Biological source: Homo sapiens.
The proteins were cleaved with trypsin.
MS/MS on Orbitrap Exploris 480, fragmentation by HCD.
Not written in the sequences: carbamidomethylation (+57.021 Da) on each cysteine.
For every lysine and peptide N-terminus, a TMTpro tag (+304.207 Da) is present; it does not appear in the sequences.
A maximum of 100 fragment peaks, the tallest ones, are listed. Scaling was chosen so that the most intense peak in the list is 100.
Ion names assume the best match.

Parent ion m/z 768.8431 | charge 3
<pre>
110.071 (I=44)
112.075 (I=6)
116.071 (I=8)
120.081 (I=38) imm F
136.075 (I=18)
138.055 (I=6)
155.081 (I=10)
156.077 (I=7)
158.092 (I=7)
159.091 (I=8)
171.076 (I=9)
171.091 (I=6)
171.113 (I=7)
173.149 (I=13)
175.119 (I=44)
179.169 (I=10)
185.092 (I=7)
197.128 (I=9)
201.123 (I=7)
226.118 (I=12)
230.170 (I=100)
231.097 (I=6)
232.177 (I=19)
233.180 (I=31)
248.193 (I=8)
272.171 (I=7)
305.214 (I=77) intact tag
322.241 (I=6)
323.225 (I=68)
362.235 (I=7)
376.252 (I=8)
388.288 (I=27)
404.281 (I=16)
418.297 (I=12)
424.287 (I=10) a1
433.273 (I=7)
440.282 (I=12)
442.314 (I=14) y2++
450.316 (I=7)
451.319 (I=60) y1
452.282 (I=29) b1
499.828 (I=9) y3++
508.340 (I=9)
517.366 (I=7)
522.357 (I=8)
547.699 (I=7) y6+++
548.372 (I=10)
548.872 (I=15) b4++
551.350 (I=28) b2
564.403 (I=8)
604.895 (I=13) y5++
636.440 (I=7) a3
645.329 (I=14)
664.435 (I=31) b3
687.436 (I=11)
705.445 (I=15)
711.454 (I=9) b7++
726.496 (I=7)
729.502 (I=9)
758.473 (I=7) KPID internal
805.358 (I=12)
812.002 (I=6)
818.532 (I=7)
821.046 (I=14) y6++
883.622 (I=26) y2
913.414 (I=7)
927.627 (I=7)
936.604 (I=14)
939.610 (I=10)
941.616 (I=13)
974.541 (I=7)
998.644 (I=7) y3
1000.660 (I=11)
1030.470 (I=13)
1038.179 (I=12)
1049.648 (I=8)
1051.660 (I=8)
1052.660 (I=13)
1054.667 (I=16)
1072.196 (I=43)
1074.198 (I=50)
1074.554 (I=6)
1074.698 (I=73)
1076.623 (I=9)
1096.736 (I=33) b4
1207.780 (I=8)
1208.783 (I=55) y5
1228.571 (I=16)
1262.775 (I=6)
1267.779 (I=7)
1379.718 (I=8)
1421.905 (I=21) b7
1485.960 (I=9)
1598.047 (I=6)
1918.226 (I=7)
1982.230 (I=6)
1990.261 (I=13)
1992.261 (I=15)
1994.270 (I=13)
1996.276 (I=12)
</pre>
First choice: FVIKPIDKK, probability 99%
Modified residues: only the fixed ones | Error: -0.5 ppm | Observed mass: 2303.507 Da